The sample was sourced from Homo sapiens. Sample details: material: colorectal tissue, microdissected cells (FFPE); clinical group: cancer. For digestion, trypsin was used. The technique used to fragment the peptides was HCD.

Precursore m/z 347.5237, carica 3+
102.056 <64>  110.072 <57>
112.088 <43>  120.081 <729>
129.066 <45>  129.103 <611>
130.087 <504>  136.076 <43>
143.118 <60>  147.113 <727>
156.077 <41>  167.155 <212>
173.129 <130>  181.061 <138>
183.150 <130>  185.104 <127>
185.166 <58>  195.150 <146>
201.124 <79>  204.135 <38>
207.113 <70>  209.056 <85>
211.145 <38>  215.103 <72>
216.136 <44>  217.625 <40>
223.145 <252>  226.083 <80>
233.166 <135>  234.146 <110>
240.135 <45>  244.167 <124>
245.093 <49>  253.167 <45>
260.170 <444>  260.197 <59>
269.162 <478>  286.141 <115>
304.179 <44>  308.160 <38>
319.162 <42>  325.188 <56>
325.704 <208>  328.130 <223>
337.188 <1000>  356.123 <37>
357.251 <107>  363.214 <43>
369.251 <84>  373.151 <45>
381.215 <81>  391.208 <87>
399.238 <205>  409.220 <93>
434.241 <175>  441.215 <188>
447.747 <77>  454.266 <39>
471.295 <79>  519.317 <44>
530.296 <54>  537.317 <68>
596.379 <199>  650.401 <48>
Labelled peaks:
147.113 y1 +K
234.146 y2 +S
381.215 y3 +F
537.317 y4 +R
269.162 y4²⁺
650.401 y5 +I
325.704 y5²⁺
399.238 y6²⁺ +F
129.103 y1-H2O
130.087 y1-NH3
216.136 y2-H2O
447.747 y7-NH3²⁺
226.083 b2-H2O
373.151 b3-H2O
102.056 a1
391.208 int. RFS
112.088 immonium R-NH3
120.081 immonium F
Leading candidate: ENFIRFSK
Probability correct: 99%
PTMs: none
Formula: C48H73N13O13
Calculated mass: 1039.5451 Da
Precursor error: +4.0 ppm
Bonds covered: 6 of 7
Protein: Neutrophil gelatinase-associated lipocalin (LCN2, P80188)
Position in protein: 170-177
Taxon: Homo sapiens
Neutral mass: 1039.549 Da